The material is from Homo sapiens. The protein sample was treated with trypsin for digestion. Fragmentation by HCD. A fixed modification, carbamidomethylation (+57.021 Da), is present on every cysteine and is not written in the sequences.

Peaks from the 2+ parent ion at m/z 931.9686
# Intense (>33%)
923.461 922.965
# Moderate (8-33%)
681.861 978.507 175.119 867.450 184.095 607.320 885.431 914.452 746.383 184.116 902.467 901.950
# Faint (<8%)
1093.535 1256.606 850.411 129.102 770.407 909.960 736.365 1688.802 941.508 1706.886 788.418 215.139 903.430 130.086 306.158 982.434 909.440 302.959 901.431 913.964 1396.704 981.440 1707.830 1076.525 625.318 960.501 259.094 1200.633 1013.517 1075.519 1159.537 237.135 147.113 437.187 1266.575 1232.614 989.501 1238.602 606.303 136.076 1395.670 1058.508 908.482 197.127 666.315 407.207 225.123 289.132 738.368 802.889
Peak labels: {"175.12": "y1", "215.14": "a2", "225.12": "b2-H2O", "259.09": "int. EE", "289.13": "y2-NH3", "306.16": "y2", "407.21": "y3", "607.32": "y5", "625.32": "y10 2+", "681.86": "y11 2+", "736.37": "y6", "746.38": "y12 2+", "770.41": "b6", "850.41": "y7", "867.45": "y14 2+", "885.43": "b7", "922.97": "precursor-H2O 2+", "923.46": "precursor-NH3 2+", "960.50": "y8-H2O", "978.51": "y8", "1013.52": "b8", "1075.52": "y9-H2O", "1076.53": "y9-NH3", "1093.54": "y9", "1232.61": "y10-NH3", "1238.60": "b10-H2O", "1256.61": "b10", "1688.80": "b14"}
ID: ELEELRDKNESLTMR
ID confidence: high, 99%
Modifications: none
Intensity explained: 75%
Backbone bonds with an ion: 12 of 14
Stretches of unproven order: L2-E3, S11-L12